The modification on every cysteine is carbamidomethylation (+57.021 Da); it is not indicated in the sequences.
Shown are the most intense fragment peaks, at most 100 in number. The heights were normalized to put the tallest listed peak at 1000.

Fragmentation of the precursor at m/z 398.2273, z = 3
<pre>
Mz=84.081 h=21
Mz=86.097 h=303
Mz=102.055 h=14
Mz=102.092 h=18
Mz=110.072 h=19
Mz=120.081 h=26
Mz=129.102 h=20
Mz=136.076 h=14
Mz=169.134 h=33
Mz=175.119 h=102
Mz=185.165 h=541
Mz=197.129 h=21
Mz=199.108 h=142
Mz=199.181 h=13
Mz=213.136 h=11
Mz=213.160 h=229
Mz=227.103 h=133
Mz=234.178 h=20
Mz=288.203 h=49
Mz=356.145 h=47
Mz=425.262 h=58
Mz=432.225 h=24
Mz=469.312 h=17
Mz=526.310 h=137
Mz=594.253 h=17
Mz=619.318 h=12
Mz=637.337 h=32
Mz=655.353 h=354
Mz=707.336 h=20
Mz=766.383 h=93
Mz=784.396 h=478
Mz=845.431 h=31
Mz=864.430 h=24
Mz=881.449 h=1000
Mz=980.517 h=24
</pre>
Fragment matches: {"175.119": "y1", "288.203": "y2", "425.262": "y3", "213.136": "y3²⁺", "526.310": "y4", "655.353": "y5", "784.396": "y6", "881.449": "y7", "980.517": "y8", "213.160": "b2", "637.337": "y5-H2O", "766.383": "y6-H2O", "864.430": "y7-NH3", "432.225": "y7-H2O²⁺", "185.165": "a2", "169.134": "internal VP-CO", "197.129": "internal VP", "199.108": "internal PE-CO", "227.103": "internal PE", "356.145": "internal PEE", "594.253": "internal PEETH", "707.336": "internal PEETHI", "86.097": "immonium L/I", "102.055": "immonium E", "110.072": "immonium H"}
Best hit: VIVPEETHIR
Match confidence: 99%
Lower-ranked matches: -
Mass error: -0.9 ppm
Explained intensity: 95%
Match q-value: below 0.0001

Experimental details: Taxon: Verticillium dahliae JR2. Recorded for this sample: strain: JR2; material: mycelium; medium: potato dextrose medium; time: 72 h growth; extract: GFP-Trap affinity pull-down. The proteins had been digested by trypsin. The mass spectrometer was Q Exactive HF. Processing: isotope clusters collapsed and converted to charge 1; other peaks left as measured.